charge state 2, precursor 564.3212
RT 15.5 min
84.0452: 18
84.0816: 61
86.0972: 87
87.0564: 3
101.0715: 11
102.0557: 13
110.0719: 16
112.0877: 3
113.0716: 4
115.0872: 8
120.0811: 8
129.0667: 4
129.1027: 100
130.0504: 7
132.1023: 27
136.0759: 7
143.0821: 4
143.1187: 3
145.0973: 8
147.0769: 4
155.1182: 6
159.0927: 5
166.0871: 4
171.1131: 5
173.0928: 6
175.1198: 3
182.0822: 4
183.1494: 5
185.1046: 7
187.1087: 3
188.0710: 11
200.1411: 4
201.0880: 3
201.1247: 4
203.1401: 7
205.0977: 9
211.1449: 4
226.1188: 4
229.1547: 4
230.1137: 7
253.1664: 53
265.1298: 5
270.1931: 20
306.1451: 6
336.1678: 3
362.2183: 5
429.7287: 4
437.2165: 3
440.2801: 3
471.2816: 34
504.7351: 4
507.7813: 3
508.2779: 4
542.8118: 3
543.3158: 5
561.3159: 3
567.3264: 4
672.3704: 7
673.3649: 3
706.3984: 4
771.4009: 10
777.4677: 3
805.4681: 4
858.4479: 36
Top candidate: IRPAERVTW
P(correct): 99%
Elemental formula: C51H82N16O13
Mass error: +2.8 ppm
Explained intensity: 38%
Cleavages seen: 6 of 8
Order not fixed by the main ion series: P3-E5
Ion assignments: E-H2O immonium = 84.0452 | L/I immonium = 86.0972 | E immonium = 102.0557 | R-NH3 immonium = 112.0877 | W immonium = 159.0927 | y_1 = 205.0977 | b_2-NH3 = 253.1664 | b_2 = 270.1931 | y_2 = 306.1451 | b_6^2+ = 362.2183 | y_7^2+ = 429.7287 | y_8^2+ = 507.7813 | y_4 = 561.3159 | b_5 = 567.3264 | b_6-NH3 = 706.3984 | b_7-NH3 = 805.4681 | y_7 = 858.4479

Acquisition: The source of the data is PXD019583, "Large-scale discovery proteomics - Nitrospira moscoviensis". The biological source of the sample is Nitrospira moscoviensis. Conditions of this sample: strain: M-1; genome: NZ_CP011801.1; material: cells; medium: NOB mineral salts medium with nitrite; setting: membrane bioreactor, steady state; extract: membrane protein fraction (DDM solubilised). The digestion used chymotrypsin. Instrument of acquisition: Q Exactive.